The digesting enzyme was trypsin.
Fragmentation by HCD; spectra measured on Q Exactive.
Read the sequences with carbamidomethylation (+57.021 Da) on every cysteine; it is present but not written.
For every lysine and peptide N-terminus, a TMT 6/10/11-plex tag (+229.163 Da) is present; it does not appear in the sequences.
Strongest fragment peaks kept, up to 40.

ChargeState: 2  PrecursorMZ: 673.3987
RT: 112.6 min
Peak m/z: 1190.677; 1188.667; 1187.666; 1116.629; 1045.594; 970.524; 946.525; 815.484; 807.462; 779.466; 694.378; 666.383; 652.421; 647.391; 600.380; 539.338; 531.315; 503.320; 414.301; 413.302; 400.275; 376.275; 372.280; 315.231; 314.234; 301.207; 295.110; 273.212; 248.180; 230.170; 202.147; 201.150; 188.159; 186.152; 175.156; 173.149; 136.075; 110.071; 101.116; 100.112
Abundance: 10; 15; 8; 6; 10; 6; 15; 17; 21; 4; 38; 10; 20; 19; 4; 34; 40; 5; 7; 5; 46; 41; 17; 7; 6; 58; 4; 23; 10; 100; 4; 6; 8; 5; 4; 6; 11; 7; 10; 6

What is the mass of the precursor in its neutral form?
Result 1344.783 Da; calc: (m/z − 1.00728) × 2.

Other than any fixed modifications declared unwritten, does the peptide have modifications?
Modifications to report: none.

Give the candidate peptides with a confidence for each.
AVMYLYK (secure, 99%)

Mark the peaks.
imm(Y) at 136.075, tag ion at 230.170, a_1+ at 273.212, int(MY) at 295.110, b_1+ at 301.207, a_2+ at 372.280, y_1+ at 376.275, b_2+ at 400.275, a_3+ at 503.320, b_3+ at 531.315, y_2+ at 539.338, y_3+ at 652.421, a_4+ at 666.383, b_4+ at 694.378, a_5+ at 779.466, b_5+ at 807.462, y_4+ at 815.484, y_5+ at 946.525, b_6+ at 970.524, y_6+ at 1045.594

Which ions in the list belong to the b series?
b1, b2, b3, b4, b5 and b6.

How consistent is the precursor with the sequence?
With a calculated m/z of 673.4013, the error comes to -3.9 ppm.

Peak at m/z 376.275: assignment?
m/z 376.275 is due to y_1+, that is, the last residue (K), charge 1+.